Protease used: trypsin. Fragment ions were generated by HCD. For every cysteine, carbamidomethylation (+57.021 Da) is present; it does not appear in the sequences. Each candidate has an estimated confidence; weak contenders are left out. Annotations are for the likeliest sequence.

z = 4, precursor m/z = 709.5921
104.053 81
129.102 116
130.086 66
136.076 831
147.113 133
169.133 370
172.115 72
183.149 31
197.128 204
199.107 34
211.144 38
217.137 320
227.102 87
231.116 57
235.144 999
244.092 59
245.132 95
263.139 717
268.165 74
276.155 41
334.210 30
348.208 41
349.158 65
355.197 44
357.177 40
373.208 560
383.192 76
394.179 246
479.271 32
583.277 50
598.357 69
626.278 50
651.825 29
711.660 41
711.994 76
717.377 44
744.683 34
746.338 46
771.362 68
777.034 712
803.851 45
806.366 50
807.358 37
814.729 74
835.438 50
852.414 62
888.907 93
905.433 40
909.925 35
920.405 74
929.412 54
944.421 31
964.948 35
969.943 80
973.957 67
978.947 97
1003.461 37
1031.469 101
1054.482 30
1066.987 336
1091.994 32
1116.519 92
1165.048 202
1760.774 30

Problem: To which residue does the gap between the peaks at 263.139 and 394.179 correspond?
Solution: The match is methionine (M): gap 131.040, residue mass 131.040.

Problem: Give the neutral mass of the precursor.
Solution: Applying (m/z − 1.00728) × 4 yields 2834.339 Da.

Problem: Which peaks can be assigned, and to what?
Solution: imm(M) at 104.05; y1-H2O at 129.10; y1-NH3 at 130.09; imm(Y) at 136.08; y1 at 147.11; internal PV-CO at 169.13; internal LP-CO at 183.15; internal PV at 197.13; internal PE-CO at 199.11; internal LP at 211.14; internal ML-CO at 217.14; internal PE at 227.10; internal VM at 231.12; a2 at 235.14; internal DQ at 244.09; internal ML at 245.13; b2 at 263.14; internal PVA at 268.17; y2 at 276.16; y3-H2O at 355.20; y3 at 373.21; internal PVAD at 383.19; b3 at 394.18; internal PVADQD at 626.28; y11^2 at 651.83; y18^3 at 711.66; y18^3 13C at 711.99; y7 at 717.38; y19^3 at 744.68; y20^3 at 777.03; y21^3 at 814.73; y14^2 at 852.41; y15^2 at 909.93; y16-H2O^2 at 964.95; y16^2 at 973.96; y17^2 at 1031.47; y18^2 at 1066.99; y19^2 at 1116.52; y20^2 at 1165.05

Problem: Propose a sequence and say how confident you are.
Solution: YVMLPVADQDQCIRHYEGSTVPEK (near certain, 99%)

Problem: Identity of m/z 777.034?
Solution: For m/z 777.034, the assignment is y20^3: the last 20 residues (PVADQDQCIRHYEGSTVPEK), charge 3+.

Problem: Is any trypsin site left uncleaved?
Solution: Total missed: 1 (after R14).